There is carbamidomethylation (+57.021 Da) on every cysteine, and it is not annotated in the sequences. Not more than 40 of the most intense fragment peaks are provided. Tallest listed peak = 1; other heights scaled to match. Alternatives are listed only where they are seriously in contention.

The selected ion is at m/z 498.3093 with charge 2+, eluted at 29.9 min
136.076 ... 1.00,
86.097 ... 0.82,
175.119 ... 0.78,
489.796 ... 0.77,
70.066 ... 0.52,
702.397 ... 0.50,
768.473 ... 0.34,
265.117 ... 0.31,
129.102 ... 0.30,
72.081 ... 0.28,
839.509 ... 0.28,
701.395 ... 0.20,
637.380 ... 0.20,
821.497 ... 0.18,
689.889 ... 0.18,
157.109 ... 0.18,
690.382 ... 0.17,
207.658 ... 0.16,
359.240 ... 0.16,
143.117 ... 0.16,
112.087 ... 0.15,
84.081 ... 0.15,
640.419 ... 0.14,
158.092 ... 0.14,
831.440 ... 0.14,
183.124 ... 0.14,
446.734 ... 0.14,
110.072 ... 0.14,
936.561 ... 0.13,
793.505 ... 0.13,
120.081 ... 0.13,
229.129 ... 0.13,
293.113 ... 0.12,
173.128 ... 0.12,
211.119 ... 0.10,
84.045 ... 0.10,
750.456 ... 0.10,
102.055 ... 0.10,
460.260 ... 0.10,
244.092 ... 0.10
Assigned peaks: 175.119 = y1 +R, 359.240 = y3 +LA, 768.473 = y7, 839.509 = y8 +A, 637.380 = b6, 750.456 = b7 +L, 821.497 = b8 +A, 157.109 = y1-H2O, 158.092 = y1-NH3, 229.129 = y2-NH3, 211.119 = b2-NH3, 793.505 = a8, 489.796 = precursor-NH3++, 70.066 = P immonium, 84.045 = Q-NH3 immonium, 86.097 = L/I immonium, 112.087 = R-NH3 immonium
Call: RAPLQALAR (99%)
Monoisotopic mass: 994.6036 Da
Mass error: +0.5 ppm
Share of listed intensity explained: 51%
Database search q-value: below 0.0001
Species: Amycolatopsis mediterranei
Order taken from the database: P3-A6

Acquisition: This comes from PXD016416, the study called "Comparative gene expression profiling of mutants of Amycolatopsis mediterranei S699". Origin (species): Amycolatopsis mediterranei S699. Sample details: material: cells. Proteins were digested with trypsin. Tandem mass spectra were obtained on Q Exactive.